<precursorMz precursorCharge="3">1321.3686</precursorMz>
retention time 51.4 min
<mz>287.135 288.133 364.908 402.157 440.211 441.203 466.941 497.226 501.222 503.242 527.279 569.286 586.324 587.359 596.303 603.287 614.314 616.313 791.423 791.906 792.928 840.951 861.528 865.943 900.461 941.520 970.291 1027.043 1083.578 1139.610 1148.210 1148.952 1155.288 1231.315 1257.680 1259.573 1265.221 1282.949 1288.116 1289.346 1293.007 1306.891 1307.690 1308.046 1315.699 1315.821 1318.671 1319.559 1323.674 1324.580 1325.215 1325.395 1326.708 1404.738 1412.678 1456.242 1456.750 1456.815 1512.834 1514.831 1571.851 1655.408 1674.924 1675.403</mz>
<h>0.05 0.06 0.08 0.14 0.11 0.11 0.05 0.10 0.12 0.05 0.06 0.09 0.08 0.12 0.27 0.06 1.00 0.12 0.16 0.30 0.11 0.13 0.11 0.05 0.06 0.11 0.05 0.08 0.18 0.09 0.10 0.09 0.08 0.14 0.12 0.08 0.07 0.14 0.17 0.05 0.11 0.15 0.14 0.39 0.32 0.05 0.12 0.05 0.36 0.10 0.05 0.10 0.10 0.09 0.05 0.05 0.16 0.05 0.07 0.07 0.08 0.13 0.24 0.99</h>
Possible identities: no reliable match

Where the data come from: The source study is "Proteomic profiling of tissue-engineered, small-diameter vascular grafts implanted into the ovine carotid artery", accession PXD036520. The sample was prepared from Ovis aries. Protease: trypsin. Spectrometer: timsTOF Pro.